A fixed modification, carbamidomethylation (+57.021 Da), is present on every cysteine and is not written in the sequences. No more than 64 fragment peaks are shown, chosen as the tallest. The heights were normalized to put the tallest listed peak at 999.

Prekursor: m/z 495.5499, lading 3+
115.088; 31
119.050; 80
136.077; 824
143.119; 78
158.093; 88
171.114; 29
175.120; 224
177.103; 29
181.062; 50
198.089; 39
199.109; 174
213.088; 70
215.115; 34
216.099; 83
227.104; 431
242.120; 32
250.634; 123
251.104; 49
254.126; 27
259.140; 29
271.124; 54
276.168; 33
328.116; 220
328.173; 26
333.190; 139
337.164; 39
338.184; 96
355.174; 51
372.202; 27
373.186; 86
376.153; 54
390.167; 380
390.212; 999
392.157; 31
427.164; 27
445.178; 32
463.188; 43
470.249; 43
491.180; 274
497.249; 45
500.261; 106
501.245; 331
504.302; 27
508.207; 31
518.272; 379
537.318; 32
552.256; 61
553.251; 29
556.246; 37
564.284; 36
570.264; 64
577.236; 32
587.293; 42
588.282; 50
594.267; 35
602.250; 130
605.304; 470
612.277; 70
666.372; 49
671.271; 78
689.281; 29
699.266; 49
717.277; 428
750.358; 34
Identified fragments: [(175.120, "y1"), (276.168, "y2"), (333.190, "y3"), (390.212, "y4"), (518.272, "y5"), (605.304, "y6"), (227.104, "b2"), (390.167, "b3"), (602.250, "b5"), (717.277, "b6"), (158.093, "y1-NH3"), (259.140, "y2-NH3"), (372.202, "y4-H2O"), (373.186, "y4-NH3"), (500.261, "y5-H2O"), (501.245, "y5-NH3"), (250.634, "y5-H2O²⁺"), (587.293, "y6-H2O"), (588.282, "y6-NH3"), (750.358, "y7-H2O"), (699.266, "b6-H2O"), (199.109, "a2"), (689.281, "a6"), (198.089, "internal SQ-H2O"), (213.088, "internal PD"), (216.099, "internal SQ"), (251.104, "internal YS"), (328.116, "internal PDD"), (376.153, "internal YPD"), (491.180, "internal YPDD"), (136.077, "imm Y")]
Top candidate: PEYPDDYSQGGTR
Estimated confidence: 99%
Mods: none
Formula: C63H89N17O25
Cleavages seen: 10 of 12
Order not fixed by the main ion series: P1-E2, P4-D5

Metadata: This sample is of Homo sapiens origin. MS/MS fragmentation: HCD.